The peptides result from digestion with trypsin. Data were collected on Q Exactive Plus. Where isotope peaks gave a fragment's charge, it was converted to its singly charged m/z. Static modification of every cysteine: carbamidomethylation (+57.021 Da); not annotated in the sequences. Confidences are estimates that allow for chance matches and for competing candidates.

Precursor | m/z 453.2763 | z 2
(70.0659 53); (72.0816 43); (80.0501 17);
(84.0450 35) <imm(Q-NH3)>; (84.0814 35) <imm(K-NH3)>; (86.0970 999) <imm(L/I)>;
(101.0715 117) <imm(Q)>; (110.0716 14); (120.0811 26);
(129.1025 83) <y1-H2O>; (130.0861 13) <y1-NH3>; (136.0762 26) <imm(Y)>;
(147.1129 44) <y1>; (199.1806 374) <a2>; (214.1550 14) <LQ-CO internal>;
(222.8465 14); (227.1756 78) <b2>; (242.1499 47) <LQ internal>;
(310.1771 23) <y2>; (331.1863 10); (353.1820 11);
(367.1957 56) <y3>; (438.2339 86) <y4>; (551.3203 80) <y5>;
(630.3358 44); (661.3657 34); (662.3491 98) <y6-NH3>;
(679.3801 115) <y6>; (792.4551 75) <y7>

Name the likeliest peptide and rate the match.
LLQLAGYK
Reliability: very high

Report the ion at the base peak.
The identity of the m/z 86.0970 peak is imm(L/I): the immonium ion of leucine or isoleucine.

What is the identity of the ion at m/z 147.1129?
It is y1 at m/z 147.1129: the last residue (K), charge 1+.

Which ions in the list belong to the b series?
b2.

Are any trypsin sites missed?
It has none.